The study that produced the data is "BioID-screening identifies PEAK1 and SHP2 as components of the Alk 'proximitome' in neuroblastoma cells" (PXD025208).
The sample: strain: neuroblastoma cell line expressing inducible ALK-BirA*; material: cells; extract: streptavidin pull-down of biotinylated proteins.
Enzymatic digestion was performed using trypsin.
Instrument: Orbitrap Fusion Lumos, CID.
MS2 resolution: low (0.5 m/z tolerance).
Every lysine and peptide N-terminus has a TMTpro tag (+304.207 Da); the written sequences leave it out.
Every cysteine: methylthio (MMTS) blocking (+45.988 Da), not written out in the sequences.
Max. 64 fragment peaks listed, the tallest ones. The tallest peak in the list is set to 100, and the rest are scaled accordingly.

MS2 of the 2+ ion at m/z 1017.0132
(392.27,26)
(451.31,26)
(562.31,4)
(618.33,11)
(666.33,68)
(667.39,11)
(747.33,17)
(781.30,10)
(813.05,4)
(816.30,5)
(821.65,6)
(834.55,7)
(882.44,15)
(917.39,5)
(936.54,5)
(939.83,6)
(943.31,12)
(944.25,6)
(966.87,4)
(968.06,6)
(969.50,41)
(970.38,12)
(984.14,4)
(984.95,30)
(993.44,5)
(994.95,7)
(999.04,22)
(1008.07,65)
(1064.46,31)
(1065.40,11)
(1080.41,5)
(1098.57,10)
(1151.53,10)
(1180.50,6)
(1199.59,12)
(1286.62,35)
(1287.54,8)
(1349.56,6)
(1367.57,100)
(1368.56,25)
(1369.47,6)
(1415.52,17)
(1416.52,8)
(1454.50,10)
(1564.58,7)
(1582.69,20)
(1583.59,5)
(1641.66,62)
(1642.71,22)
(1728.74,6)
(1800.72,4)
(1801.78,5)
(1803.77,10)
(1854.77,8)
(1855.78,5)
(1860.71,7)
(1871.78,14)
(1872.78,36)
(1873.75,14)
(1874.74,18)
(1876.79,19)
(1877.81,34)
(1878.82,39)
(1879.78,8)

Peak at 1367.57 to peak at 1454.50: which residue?
Difference 86.93, in line with serine (S) (residue mass 87.03).

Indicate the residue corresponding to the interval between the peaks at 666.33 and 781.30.
The observed gap, 114.97, agrees with the residue mass of aspartate (D), 115.03.

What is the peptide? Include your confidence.
SPEESTESTDSQK, probability 0.99

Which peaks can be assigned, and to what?
451.31 -> y1, 666.33 -> y3, 781.30 -> y4, 882.44 -> y5, 969.50 -> y6, 1098.57 -> y7, 1199.59 -> y8, 1286.62 -> y9, 1415.52 -> y10, 1641.66 -> y12, 821.65 -> y12++, 392.27 -> b1, 618.33 -> b3, 747.33 -> b4, 834.55 -> b5, 1064.46 -> b7, 1151.53 -> b8, 1367.57 -> b10, 1454.50 -> b11, 1582.69 -> b12, 562.31 -> y2-NH3, 1080.41 -> y7-H2O, 816.30 -> b5-H2O, 917.39 -> b6-H2O, 1349.56 -> b10-H2O, 1564.58 -> b12-H2O, 1008.07 -> precursor-H2O++, 667.39 -> y3 isotope, 970.38 -> y6 isotope, 1065.40 -> b7 isotope, 1287.54 -> y9 isotope, 1368.56 -> b10 isotope, 1416.52 -> y10 isotope, 1583.59 -> b12 isotope, 1642.71 -> y12 isotope

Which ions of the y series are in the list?
y1, y3, y4, y5, y6, y7, y8, y9, y10 and y12.

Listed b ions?
b1, b3, b4, b5, b7, b8, b10, b11 and b12.